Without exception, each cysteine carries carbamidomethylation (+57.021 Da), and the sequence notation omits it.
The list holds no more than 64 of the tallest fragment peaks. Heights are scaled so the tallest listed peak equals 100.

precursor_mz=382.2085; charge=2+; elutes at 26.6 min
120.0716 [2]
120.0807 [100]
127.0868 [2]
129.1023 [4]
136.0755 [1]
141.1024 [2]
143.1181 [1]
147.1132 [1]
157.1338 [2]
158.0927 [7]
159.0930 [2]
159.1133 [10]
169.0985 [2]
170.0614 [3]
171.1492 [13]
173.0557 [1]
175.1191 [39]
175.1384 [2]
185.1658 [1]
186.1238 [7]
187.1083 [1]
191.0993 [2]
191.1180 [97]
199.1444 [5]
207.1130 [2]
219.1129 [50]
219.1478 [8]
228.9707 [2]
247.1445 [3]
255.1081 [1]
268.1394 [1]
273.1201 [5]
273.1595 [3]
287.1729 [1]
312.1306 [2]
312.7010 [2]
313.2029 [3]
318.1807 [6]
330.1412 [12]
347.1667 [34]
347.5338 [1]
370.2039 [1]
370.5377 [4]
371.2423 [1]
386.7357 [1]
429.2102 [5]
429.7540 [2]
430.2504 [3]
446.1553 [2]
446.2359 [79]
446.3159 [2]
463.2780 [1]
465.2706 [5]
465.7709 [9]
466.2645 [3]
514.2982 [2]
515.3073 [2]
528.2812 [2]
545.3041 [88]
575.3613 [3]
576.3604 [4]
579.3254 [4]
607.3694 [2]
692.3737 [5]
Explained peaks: y1 = 175.1191; y3 = 347.1667; y4 = 446.2359; y5 = 545.3041; y5++ = 273.1595; y6 = 692.3737; b2 = 219.1129; b3 = 318.1807; y1-NH3 = 158.0927; y2-NH3 = 273.1201; y3-NH3 = 330.1412; y4-NH3 = 429.2102; y5-NH3 = 528.2812; a2 = 191.1180; internal VV-CO = 171.1492; internal GD = 173.0557; internal VV = 199.1444; internal FV-CO = 219.1478; internal FV = 247.1445; F immonium = 120.0807
Assignment: AFVVGDR, probability 99%
Elemental formula: C34H54N10O10; Calculated monoisotopic mass: 762.4024 Da; Precursor mass error: +0.0 ppm; Intensity explained: 83%; Bonds covered: 5 of 6; Neutral mass: 762.402 Da; Order not shown by the fragments: G5-D6

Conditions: Digested with trypsin. Fragmentation by HCD; spectra measured on Orbitrap Exploris 480.